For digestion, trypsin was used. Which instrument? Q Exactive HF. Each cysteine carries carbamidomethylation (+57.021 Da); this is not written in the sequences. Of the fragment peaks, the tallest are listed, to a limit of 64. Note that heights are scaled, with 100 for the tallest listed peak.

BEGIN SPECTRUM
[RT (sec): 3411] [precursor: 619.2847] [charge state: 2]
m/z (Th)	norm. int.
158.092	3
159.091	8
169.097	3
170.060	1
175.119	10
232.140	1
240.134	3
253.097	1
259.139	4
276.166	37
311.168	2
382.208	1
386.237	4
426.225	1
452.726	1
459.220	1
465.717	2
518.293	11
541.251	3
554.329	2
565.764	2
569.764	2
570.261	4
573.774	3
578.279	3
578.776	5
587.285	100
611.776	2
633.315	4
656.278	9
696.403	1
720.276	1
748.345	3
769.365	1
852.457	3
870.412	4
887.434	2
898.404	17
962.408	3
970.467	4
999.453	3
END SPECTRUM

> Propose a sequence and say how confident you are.
* WM(ox)RDDLETR | confident, 99%

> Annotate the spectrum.
175.119: y1+, 276.166: y2+, 518.293: y4+, 633.315: y5+, 748.345: y6+, 452.726: y7++, 720.276: b5+, 962.408: b7+, 158.092: y1-NH3+, 259.139: y2-NH3+, 426.225: b3-CH4SO+, 541.251: b4-CH4SO+, 656.278: b5-CH4SO+, 769.365: b6-CH4SO+, 898.404: b7-CH4SO+, 999.453: b8-CH4SO+, 587.285: parent-CH4SO++, 159.091: immonium W

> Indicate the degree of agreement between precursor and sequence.
With a calculated m/z of 619.2851, the error comes to -0.7 ppm.

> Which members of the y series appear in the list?
y1, y2, y4, y5, y6 and y7.